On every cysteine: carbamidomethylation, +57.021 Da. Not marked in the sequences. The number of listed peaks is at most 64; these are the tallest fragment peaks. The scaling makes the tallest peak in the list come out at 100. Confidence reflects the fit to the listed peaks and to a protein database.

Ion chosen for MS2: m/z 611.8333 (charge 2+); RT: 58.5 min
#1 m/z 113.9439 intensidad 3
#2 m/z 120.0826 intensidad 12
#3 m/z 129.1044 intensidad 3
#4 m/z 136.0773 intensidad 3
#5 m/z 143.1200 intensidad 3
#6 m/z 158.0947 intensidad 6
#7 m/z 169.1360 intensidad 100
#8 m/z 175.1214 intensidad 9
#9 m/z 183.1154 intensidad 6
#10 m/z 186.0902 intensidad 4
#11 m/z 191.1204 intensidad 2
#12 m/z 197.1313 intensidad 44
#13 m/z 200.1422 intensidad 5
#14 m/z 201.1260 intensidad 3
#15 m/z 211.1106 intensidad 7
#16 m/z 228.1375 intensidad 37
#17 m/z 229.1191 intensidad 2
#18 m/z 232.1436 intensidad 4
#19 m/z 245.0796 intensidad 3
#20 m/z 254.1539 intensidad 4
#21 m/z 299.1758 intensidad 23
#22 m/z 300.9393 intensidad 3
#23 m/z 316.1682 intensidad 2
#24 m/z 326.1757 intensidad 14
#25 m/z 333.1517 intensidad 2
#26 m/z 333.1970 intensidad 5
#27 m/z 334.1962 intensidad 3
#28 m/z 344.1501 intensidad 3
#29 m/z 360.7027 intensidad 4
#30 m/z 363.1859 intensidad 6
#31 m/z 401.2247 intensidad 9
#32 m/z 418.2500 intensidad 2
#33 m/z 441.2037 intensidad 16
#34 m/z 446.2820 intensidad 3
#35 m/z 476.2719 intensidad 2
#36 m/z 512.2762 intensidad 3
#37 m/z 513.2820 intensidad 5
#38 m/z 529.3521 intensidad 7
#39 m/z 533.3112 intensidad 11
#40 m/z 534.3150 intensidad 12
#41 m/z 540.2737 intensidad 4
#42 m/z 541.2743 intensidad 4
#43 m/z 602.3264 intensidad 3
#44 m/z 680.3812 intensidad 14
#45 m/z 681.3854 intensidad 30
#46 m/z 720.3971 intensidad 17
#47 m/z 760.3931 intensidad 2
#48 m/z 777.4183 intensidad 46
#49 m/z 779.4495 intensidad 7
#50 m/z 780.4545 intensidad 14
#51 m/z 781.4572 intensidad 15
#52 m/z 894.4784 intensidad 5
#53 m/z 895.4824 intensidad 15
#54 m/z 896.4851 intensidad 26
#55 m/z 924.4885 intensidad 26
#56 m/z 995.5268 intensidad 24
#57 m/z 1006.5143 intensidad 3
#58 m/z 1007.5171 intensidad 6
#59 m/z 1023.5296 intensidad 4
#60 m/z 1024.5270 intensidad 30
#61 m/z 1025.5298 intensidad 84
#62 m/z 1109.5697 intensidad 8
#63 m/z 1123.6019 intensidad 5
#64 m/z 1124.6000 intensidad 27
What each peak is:
175.1214 → y1
363.1859 → y3
476.2719 → y4
720.3971 → y6
360.7027 → y6 2+
777.4183 → y7
924.4885 → y8
995.5268 → y9
1109.5697 → y10
228.1375 → b2
299.1758 → b3
158.0947 → y1-NH3
760.3931 → y7-NH3
211.1106 → b2-NH3
200.1422 → a2
120.0826 → imm F
First choice: INAFGPFLGMR
Estimated probability: 99%
Modifications: none
Precursor error: +15.7 ppm
Share of listed intensity explained: 29%
Cleavages seen: 8 of 10
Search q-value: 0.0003
Precursor neutral mass: 1221.652 Da
Residues whose order the peaks leave open: P6-F7, G9-M10

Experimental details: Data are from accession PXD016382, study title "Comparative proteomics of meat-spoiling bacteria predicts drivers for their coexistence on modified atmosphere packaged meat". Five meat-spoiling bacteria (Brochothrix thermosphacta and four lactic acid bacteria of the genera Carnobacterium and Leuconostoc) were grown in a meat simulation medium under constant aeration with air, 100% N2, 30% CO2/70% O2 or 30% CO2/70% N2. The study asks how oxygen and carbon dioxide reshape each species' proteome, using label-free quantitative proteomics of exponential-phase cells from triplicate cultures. Conditions of this sample: material: bacterial cells; medium: meat simulation medium; time: exponential growth phase. Cleavage enzyme: trypsin. Which instrument and fragmentation? Q Exactive HF-X and HCD.